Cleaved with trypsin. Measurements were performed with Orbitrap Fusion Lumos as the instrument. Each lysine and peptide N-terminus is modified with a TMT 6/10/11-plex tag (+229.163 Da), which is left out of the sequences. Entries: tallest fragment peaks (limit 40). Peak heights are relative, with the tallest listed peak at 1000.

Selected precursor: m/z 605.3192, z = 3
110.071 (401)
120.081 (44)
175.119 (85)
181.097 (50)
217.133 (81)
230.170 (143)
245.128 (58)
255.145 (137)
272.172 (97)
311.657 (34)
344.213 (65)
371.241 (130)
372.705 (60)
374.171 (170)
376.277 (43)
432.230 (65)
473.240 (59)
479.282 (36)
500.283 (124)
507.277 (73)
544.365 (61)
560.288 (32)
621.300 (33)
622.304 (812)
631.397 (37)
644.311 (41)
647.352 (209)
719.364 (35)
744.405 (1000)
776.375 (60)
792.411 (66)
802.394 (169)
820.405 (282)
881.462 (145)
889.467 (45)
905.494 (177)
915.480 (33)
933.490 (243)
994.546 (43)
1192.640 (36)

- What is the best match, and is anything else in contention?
  NYDPTLHPFEVPR
Match confidence: almost certain
Other contenders: none

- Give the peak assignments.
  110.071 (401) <Imm-H>
120.081 (44) <Imm-F>
175.119 (85) <y1+>
181.097 (50) <?>
217.133 (81) <internal-PF-CO>
230.170 (143) <tag ion>
245.128 (58) <internal-PF>
255.145 (137) <y2-NH3+>
272.172 (97) <y2+>
311.657 (34) <?>
344.213 (65) <b1+>
371.241 (130) <y3+>
372.705 (60) <y6++>
374.171 (170) <internal-PFE>
376.277 (43) <?>
432.230 (65) <y7-H2O++>
473.240 (59) <internal-PFEV>
479.282 (36) <a2+>
500.283 (124) <y4+>
507.277 (73) <b2+>
544.365 (61) <?>
560.288 (32) <?>
621.300 (33) <?>
622.304 (812) <b3+>
631.397 (37) <?>
644.311 (41) <?>
647.352 (209) <y5+>
719.364 (35) <?>
744.405 (1000) <y6+>
776.375 (60) <?>
792.411 (66) <a5+>
802.394 (169) <b5-H2O+>
820.405 (282) <b5+>
881.462 (145) <y7+>
889.467 (45) <?>
905.494 (177) <a6+>
915.480 (33) <b6-H2O+>
933.490 (243) <b6+>
994.546 (43) <y8+>
1192.640 (36) <y10+>

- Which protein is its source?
  DDB1- and CUL4-associated factor 13 (DCAF13, A0A8C0NZT7), residues 27 to 39.